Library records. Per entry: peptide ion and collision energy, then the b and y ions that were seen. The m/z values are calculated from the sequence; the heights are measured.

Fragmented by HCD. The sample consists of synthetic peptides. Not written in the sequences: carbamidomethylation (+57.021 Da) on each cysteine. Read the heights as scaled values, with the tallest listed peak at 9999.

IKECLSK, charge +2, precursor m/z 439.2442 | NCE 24
147.1128[1255] y1
234.1448[1067] y2
242.1863[1533] b2
347.2289[176] y3
371.2289[398] b3
382.7022[5048] y6++
507.2596[856] y4
531.2595[166] b4
636.3021[9999] y5
644.3436[392] b5
731.3756[680] b6
764.3971[4223] y6

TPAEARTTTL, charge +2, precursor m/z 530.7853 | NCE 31
132.1019[854] y1
199.1077[2020] b2
233.1496[917] y2
270.1448[997] b3
364.1903[475] b7++
399.1874[457] b4
414.7141[1144] b8++
465.2380[522] b9++
480.2614[9193] y9++
591.3461[576] y5
626.3256[182] b6
662.3832[2981] y6
727.3734[371] b7
791.4258[5263] y7
828.4210[993] b8
862.4629[9999] y8
929.4687[402] b9
959.5156[1925] y9

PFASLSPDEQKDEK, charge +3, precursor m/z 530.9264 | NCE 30
147.1128[7470] y1
245.1284[3830] b2
276.1554[6313] y2
316.1656[2199] b3
391.1823[1864] y3
403.1976[903] b4
494.7327[7182] y8++
516.2817[1008] b5
519.2773[1288] y4
538.2487[2315] y9++
594.7908[1139] y10++
603.3137[2352] b6
638.3068[4787] y11++
647.3359[1443] y5
658.3119[5624] b12++
673.8253[9999] y12++
747.3596[5986] y13++
776.3785[2209] y6
988.4582[5576] y8
1072.4945[1011] b10
1075.4902[1748] y9

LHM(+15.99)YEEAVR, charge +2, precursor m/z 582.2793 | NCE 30
175.1190[1140] y1
251.1503[9189] b2
345.2245[659] y3
398.1856[1251] b3
457.2078[90] y7++
474.2671[798] y4
525.7373[9999] y8++
561.2490[180] b4
603.3097[1063] y5
690.2916[213] b5
766.3730[4907] y6
819.3342[69] b6
890.3713[234] b7
913.4084[7558] y7
989.4397[103] b8
1050.4673[191] y8

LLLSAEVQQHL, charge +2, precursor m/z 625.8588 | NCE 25
132.1019[182] y1
227.1754[8651] b2
269.1608[598] y2
340.2595[1482] b3
397.2194[529] y3
412.7167[249] y7++
427.2915[716] b4
456.2327[285] y8++
498.3286[267] b5
512.7747[3379] y9++
525.2780[1478] y4
560.3115[346] b10++
569.3168[525] y10++
624.3464[1799] y5
627.3712[478] b6
726.4396[209] b7
753.3890[2627] y6
824.4261[4245] y7
854.4982[153] b8
911.4581[9999] y8
982.5568[146] b9
1024.5422[9159] y9
1137.6262[455] y10